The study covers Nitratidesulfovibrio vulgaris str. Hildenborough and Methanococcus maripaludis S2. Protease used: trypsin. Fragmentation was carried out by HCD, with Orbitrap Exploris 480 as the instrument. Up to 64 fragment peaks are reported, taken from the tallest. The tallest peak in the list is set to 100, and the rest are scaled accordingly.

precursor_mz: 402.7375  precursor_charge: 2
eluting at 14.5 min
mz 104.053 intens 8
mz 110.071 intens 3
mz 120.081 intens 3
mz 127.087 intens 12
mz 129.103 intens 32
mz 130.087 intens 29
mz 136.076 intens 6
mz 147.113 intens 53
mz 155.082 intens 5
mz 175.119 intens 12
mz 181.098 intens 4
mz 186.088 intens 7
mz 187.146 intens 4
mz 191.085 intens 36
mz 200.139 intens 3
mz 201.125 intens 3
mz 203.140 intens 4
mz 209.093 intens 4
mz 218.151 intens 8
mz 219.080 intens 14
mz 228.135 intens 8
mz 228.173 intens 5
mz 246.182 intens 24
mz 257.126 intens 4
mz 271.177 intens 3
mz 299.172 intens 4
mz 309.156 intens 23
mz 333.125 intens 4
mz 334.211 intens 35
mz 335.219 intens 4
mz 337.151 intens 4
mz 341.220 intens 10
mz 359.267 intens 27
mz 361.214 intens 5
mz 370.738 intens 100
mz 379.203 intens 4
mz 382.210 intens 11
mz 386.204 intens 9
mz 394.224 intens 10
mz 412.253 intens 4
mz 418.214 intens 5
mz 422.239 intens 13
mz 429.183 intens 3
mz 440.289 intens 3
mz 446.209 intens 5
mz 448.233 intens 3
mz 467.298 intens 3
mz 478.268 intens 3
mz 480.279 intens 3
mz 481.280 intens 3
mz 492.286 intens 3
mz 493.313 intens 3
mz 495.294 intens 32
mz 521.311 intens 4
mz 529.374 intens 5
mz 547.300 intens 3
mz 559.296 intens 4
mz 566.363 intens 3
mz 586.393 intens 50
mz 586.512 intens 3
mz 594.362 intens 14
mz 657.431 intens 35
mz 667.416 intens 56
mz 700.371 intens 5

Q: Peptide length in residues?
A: 8 residues in total.

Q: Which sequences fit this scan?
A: M(ox)AGGILVK
Confidence: 0.99
Other candidates: -

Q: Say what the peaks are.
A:
immonium M 104.05
y1-H2O 129.10
y1-NH3 130.09
y1 147.11
b2-CH4SO 155.08
int. AGG 186.09
a2 191.09
b2 219.08
int. GGI 228.14
y2-H2O 228.17
y2 246.18
int. AGGI 299.17
b4 333.13
int. GGIL 341.22
y3 359.27
precursor-CH4SO++ 370.74
b5-CH4SO 382.21
precursor-NH3++ 394.22
a5 418.21
b5 446.21
b6-CH4SO 495.29
y5 529.37
b6 559.30
y6 586.39
b7-CH4SO 594.36
y7 657.43

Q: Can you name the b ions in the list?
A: b2, b4, b5 and b6.

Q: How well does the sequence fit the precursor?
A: theoretical_mz=402.7360; error=+3.6 ppm.

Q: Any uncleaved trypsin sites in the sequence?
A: None.